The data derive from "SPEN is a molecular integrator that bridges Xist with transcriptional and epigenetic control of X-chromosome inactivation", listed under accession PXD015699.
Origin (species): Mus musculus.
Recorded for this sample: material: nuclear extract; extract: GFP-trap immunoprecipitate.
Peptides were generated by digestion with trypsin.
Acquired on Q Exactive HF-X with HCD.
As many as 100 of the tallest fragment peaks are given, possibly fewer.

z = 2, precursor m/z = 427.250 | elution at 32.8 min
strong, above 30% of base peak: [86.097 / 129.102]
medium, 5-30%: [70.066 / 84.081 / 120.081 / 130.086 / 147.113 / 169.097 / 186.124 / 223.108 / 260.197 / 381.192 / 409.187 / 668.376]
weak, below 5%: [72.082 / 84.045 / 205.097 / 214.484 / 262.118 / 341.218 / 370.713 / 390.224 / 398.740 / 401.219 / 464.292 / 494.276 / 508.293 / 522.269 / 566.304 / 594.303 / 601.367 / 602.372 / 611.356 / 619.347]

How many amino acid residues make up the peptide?
8 amino acid residues.

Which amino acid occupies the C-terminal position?
K, lysine.

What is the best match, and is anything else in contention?
GKGFGFIK
ID confidence: almost certain, 99%

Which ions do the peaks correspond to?
147.113 is y1, 260.197 is y2, 464.292 is y4, 611.356 is y5, 668.376 is y6, 398.740 is y7++, 186.124 is b2, 594.303 is b6, 129.102 is y1-H2O, 130.086 is y1-NH3, 390.224 is y7-NH3++, 169.097 is b2-NH3, 205.097 is internal GF, 262.118 is internal GFG, 409.187 is internal GFGF, 84.081 is imm(K-NH3), 86.097 is imm(L/I), 120.081 is imm(F)

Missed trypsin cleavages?
1, after K2.

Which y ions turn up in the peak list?
y1, y2, y4, y5, y6 and y7.

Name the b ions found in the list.
b2 and b6.